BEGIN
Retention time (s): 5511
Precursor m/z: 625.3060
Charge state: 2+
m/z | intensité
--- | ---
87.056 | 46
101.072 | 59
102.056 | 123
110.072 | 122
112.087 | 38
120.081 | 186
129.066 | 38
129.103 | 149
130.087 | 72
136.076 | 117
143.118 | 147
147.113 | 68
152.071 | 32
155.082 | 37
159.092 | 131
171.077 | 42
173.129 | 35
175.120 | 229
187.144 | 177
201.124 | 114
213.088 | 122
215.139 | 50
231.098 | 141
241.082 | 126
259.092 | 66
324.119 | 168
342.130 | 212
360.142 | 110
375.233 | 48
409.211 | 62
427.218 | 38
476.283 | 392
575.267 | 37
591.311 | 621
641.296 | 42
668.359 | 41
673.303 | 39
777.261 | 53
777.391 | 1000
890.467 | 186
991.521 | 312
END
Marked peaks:
y1	175.120
y3	375.233
y4	476.283
y5	591.311
y6	777.391
y7	890.467
y8	991.521
b2	259.092
b3	360.142
b2-H2O	241.082
b3-H2O	342.130
b5-H2O	641.296
a1	102.056
a2	231.098
int TV-CO	173.129
int TL-CO	187.144
int TV	201.124
int TL	215.139
immonium R-NH3	112.087
immonium W	159.092
Ranking:
1) EETLWDTTVR (prob. 99%)
Explained intensity: 71%; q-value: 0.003; Measured neutral mass: 1248.597 Da; Specificity: one end was not made by the enzyme

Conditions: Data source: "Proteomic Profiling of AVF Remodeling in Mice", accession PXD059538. The sample was obtained from Mus musculus. Conditions of this sample: material: inferior vena cava tissue; time: postoperative day 7. Cleavage enzyme: trypsin. Source instrument: Q Exactive HF.